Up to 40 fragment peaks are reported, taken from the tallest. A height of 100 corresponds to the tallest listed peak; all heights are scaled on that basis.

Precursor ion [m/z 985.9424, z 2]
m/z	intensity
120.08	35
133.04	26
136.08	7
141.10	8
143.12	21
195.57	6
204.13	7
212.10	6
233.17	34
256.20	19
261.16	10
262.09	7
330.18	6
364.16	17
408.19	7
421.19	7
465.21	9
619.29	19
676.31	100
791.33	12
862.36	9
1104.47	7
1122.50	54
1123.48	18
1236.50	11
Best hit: unknown

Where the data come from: The sample comes from Canis lupus familiaris. The sample: material: serum; extract: SCX elution 100 mM NH4HCO3. Enzymatic digestion was performed using trypsin. Recorded on Q Exactive.